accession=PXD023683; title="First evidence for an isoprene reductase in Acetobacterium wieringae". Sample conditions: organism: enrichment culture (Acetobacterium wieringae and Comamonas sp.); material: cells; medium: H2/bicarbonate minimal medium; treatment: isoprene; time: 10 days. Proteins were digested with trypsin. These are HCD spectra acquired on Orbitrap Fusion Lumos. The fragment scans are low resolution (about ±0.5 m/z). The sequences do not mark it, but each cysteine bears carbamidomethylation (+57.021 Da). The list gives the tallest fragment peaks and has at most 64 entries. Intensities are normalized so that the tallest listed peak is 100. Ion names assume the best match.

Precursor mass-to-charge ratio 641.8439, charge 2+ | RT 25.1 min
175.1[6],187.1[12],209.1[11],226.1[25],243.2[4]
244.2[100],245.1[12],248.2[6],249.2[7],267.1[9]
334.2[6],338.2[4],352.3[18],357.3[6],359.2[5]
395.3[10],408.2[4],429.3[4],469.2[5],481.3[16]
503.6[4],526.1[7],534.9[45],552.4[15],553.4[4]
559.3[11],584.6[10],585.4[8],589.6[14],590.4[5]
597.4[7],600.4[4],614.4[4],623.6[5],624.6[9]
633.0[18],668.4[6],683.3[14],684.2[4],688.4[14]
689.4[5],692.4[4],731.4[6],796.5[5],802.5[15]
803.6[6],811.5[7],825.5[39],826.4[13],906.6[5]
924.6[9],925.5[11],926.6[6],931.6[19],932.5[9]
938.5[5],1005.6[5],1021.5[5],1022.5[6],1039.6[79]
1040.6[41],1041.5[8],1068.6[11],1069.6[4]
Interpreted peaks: 244.2 y2 | 1039.6 b9 | 534.9 y9^2+ | 1040.6 b9 M+1 | 226.1 y2-H2O | 931.6 y8 | 633.0 precursor-H2O^2+ | 352.3 b3 | 481.3 b4 | 552.4 b5 | 802.5 y7 | 683.3 b6 | 187.1 a2 | 1068.6 y9 | 924.6 b8 | 932.5 y8 M+1 | 811.5 b7 | 334.2 b3-H2O | 1022.5 b9-NH3 | 731.4 y6 | 803.6 y7 M+1 | 906.6 b8-H2O | 1021.5 b9-H2O | 359.2 y3 | 1069.6 y9 M+1 | 684.2 b6 M+1 | 600.4 y5 | 553.4 b5 M+1
Peptide call: TLHEAMKIDPK - very high, 99%
Chemical formula: C56H95N15O17S | Calculated mass: 1281.6751 Da | Error: -1.4 ppm | Explained intensity: 63% | Cleavages seen: 8 of 10 | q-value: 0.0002 | Precursor neutral mass: 1281.673 Da | Order taken from the database: T1-L2, P10-K11